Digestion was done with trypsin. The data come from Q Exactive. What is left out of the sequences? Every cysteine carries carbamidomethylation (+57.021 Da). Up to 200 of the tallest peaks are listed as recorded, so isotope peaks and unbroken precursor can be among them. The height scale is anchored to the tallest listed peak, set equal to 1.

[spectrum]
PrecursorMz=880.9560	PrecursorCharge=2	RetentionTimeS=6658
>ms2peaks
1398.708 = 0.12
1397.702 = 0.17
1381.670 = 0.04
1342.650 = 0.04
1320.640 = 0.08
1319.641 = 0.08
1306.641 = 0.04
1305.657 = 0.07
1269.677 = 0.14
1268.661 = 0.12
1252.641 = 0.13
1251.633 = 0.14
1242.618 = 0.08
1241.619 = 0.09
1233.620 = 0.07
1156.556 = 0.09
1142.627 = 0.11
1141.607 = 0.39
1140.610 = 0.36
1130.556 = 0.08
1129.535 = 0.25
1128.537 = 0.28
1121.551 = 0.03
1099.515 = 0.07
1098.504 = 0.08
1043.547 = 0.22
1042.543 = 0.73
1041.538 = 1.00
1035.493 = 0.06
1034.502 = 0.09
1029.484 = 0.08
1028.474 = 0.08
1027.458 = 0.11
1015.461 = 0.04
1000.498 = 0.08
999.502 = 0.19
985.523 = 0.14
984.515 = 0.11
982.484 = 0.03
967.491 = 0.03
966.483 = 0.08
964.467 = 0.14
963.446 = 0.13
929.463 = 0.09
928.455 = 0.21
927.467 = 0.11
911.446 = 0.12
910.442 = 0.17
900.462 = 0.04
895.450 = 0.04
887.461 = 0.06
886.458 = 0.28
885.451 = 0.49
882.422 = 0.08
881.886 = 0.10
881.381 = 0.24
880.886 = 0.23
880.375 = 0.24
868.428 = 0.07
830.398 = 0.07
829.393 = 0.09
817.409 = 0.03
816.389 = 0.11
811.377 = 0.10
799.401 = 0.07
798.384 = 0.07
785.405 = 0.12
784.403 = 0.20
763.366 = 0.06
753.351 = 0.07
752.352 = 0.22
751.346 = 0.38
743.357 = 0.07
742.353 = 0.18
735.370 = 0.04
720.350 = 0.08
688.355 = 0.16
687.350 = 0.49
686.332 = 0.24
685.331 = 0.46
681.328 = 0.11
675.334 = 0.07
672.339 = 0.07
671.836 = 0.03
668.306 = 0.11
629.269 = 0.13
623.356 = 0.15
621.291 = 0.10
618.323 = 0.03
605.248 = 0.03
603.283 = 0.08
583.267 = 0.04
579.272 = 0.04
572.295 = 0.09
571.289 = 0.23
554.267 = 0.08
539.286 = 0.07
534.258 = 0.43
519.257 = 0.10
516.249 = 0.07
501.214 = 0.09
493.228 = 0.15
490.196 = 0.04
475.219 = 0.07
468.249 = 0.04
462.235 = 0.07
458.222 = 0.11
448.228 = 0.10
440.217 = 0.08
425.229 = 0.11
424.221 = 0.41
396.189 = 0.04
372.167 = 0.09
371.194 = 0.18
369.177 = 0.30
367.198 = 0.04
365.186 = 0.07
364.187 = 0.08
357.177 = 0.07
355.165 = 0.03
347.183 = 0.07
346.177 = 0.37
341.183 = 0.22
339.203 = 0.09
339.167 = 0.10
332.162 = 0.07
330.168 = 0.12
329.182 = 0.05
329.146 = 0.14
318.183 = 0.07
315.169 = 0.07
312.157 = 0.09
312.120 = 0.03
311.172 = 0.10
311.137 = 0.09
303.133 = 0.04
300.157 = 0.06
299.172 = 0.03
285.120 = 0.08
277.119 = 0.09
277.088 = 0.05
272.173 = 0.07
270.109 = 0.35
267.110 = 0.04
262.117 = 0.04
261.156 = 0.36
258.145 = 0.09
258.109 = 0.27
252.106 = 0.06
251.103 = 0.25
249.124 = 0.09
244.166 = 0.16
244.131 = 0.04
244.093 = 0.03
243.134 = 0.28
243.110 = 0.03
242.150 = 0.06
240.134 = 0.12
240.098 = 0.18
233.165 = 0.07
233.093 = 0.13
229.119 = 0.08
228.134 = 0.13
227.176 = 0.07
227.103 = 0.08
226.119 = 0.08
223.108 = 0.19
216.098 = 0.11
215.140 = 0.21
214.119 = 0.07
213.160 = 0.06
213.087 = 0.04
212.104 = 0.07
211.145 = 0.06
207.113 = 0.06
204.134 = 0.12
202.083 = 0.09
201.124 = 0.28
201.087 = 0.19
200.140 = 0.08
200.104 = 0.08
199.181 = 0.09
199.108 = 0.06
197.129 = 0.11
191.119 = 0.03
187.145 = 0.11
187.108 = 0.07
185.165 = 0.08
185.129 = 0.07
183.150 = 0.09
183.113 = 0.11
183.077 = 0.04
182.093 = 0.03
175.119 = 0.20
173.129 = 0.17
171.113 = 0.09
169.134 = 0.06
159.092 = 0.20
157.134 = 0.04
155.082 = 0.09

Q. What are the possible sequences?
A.
1. YSIEQVGVTVNFYGGK (very strong)

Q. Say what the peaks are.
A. 187.11 [y2-NH3] | 204.13 [y2] | 223.11 [a2] | 233.09 [b2-H2O] | 240.13 [internal-GVT-H2O] | 244.13 [y3-NH3] | 251.10 [b2] | 252.11 [b2 iso1] | 258.15 [internal-GVT] | 261.16 [y3] | 312.16 [internal-SIE-H2O] | 315.17 [internal-TVN] | 330.17 [internal-SIE] | 339.17 [internal-EQV-H2O] | 346.18 [b3-H2O] | 347.18 [b3-H2O iso1] | 357.18 [internal-EQV] | 364.19 [b3] | 371.19 [internal-IEQ] | 424.22 [y4] | 458.22 [internal-SIEQ] | 462.24 [internal-TVNF] | 475.22 [b4-H2O] | 493.23 [b4] | 554.27 [y5-NH3] | 571.29 [y5] | 572.30 [y5 iso1] | 603.28 [b5-H2O] | 621.29 [b5] | 668.31 [y6-NH3] | 685.33 [y6] | 686.33 [y6 iso1] | 720.35 [b6] | 784.40 [y7] | 785.41 [y7 iso1] | 868.43 [y8-NH3] | 885.45 [y8] | 886.46 [y8 iso1] | 887.46 [y8 iso2] | 984.52 [y9] | 1041.54 [y10] | 1042.54 [y10 iso1] | 1043.55 [y10 iso2] | 1140.61 [y11] | 1141.61 [y11 iso1] | 1251.63 [y12-NH3] | 1252.64 [y12-NH3 iso1] | 1268.66 [y12] | 1320.64 [b12-NH3] | 1397.70 [y13] | 1398.71 [y13 iso1]

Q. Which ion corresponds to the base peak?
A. m/z: 1041.538 | Ion: y10 | Description: the last 10 residues (GVTVNFYGGK), charge 1+

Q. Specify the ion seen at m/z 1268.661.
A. The peak at m/z 1268.661 is y12: the last 12 residues (QVGVTVNFYGGK), charge 1+.